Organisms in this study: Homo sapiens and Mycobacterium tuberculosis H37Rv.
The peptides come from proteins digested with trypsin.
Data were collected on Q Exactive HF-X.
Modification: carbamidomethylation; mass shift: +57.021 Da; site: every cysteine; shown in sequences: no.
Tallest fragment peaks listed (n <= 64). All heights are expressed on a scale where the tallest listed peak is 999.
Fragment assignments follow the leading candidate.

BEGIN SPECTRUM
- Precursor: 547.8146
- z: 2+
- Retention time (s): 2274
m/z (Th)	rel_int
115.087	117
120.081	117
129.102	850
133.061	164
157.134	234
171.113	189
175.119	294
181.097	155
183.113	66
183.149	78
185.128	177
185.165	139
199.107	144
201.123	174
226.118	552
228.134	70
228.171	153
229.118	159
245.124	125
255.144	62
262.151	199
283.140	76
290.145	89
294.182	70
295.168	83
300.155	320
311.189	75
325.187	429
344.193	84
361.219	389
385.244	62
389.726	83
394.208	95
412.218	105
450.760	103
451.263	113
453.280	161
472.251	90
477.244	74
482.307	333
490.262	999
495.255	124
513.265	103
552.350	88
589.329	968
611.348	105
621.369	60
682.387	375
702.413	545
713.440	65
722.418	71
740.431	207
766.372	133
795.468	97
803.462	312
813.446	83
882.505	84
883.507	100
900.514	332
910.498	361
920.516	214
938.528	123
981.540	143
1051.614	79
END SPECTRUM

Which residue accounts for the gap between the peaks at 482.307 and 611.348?
The gap is 129.041, which matches glutamate (E), residue mass 129.043.

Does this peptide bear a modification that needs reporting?
No reportable modification.

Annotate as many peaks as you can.
157.134 a2 | 175.119 y1 | 185.128 b2 | 255.144 y2-NH3 | 300.155 b3 | 389.726 y7-NH3 2+ | 482.307 y4 | 611.348 y5 | 682.387 y6 | 795.468 y7 | 910.498 y8 | 920.516 b9 | 981.540 y9

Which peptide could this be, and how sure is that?
IADIAEPLPR
How sure: very high, 99%
Other possibilities: none

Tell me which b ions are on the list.
b2, b3 and b9.

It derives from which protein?
Aminopeptidase N (pepN, L7N655, Mycobacterium tuberculosis), residues 558 to 567.

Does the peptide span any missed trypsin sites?
None.